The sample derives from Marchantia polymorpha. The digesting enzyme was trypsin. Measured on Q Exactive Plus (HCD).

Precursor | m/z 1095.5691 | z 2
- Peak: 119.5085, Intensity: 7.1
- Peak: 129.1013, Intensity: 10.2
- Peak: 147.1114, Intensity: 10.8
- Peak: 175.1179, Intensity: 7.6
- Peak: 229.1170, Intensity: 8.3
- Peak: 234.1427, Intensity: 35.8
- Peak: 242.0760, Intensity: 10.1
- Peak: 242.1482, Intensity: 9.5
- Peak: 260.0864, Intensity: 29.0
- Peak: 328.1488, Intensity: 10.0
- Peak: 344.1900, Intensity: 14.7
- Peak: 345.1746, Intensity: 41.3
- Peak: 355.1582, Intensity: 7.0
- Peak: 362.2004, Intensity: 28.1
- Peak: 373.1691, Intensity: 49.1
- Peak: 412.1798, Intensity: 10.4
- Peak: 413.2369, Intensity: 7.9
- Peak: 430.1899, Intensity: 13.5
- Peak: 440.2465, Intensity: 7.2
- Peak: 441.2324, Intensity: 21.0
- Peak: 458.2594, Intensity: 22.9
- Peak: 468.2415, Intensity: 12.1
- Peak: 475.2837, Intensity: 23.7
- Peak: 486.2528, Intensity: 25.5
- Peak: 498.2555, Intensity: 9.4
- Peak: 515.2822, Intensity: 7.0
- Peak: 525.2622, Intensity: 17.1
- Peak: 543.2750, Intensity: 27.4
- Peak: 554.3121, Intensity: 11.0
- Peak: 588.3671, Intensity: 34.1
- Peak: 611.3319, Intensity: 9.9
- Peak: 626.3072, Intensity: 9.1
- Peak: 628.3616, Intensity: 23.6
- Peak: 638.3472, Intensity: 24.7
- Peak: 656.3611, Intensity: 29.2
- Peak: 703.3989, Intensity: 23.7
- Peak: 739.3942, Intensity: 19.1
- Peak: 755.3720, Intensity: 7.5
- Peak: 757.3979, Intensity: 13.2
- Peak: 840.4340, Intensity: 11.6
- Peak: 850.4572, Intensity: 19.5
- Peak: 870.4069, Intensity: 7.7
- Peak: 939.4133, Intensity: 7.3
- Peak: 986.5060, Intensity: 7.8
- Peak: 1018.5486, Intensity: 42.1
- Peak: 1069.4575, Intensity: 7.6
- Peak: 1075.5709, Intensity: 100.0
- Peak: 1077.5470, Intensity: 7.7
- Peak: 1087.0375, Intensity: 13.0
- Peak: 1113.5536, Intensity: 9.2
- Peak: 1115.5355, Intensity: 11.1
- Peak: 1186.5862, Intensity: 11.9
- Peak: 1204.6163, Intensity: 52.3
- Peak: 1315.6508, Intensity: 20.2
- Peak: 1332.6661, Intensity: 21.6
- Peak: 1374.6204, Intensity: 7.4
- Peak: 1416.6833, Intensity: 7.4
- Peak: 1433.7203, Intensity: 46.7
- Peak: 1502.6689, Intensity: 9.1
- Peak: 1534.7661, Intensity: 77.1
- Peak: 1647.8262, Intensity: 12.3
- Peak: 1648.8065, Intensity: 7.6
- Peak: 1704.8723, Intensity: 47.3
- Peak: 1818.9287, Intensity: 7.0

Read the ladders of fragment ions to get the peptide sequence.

A precursor at m/z 1095.5691 with charge 2+ means a neutral mass of 2189.124 Da.

The y ladder begins at 19.018 (water plus a proton) and is read from the C-terminus:
y1 147.1114: +128.0936 = K
y2 234.1427: +87.0313 = S
y3 362.2004: +128.0577 = Q
y4 475.2837: +113.0833 = L/I
y5 588.3671: +113.0834 = L/I
y6 703.3989: +115.0318 = D
y7 850.4572: +147.0583 = F
y9 1018.5486: +168.0914 = a gap (could be A + P, in either order)
y10 1075.5709: +57.0223 = G
y11 1204.6163: +129.0454 = E
y12 1332.6661: +128.0498 = Q
y13 1433.7203: +101.0542 = T
y14 1534.7661: +101.0458 = T
y16 1704.8723: +170.1062 = a gap (could be A + V, or G + L/I, in either order)
Whole peptide (MH+) minus the last y ion: 485.26 = a gap, left open

b ladder (N-terminus first), start = proton (1.007):
b? 260.0864: +259.0791 = a gap (could be C(+57.02) + V, or M + Q, in either order)
b? 373.1691: +113.0827 = L/I
b? 486.2528: +113.0837 = L/I
b? 543.2750: +57.0222 = G
b? 656.3611: +113.0861 = L/I
b? 757.3979: +101.0368 = T
b? 986.5060: +229.1081 = a gap (could be Q + T, in either order)
b? 1115.5355: +129.0295 = E

These steps get as far as <gap 259.0791>LLGLTTQEG<gap 168.0914>FDLLQSK, leaving the gaps open. Mass does not tell L from I, so L stands for either.

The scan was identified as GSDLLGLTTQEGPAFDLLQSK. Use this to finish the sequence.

- GSD: calculated 259.080, observed 259.0791
- PA: calculated 168.090, observed 168.0914
The whole peptide comes to 2189.122 Da, against 2189.124 measured.

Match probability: 99%
Fragment assignments: y1-18 129.1013; y1 147.1114; internal DL 229.1170; y2 234.1427; b3-18 242.0760; internal LQ 242.1482; b3 260.0864; y3-18 344.1900; y3-17 345.1746; b4-18 355.1582; y3 362.2004; b4 373.1691; internal QEGP 412.1798; y4-17 458.2594; b5-18 468.2415; y4 475.2837; b5 486.2528; a6 515.2822; b6-18 525.2622; b6 543.2750; y5 588.3671; a7 628.3616; b7-18 638.3472; b7 656.3611; y6 703.3989; b8-18 739.3942; b8 757.3979; b9-18 840.4340; y7 850.4572; b10 986.5060; y9 1018.5486; y10 1075.5709; precursor-17^2 1087.0375; b11 1115.5355; y11-18 1186.5862; y11 1204.6163; y12-17 1315.6508; y12 1332.6661; y13-17 1416.6833; y13 1433.7203; y14 1534.7661; y15 1647.8262; y16 1704.8723